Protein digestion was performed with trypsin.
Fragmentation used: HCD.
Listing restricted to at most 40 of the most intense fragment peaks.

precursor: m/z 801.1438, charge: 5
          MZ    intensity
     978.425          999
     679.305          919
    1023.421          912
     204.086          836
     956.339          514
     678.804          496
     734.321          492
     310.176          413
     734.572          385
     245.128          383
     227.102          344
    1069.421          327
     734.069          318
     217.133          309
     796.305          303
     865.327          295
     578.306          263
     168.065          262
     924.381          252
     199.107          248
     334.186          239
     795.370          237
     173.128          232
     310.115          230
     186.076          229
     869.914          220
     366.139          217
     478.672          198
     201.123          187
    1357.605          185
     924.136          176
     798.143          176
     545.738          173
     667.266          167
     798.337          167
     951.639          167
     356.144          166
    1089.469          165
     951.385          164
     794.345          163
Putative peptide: GDHLDEEC[Carbamidomethyl]LPEEGC[Carbamidomethyl]ATVKPSEHSC[Carbamidomethyl]ITGSHTDQDYK
Estimated confidence: 60%
Also possible: other - 40%
Ions assigned:
mz,ion
310.115,b3
310.176,y2
356.144,internal PEE
478.672,b8^2+
667.266,b6
796.305,b7
924.381,y16-NH3^2+
956.339,b8
978.425,y26^3+
1069.421,b9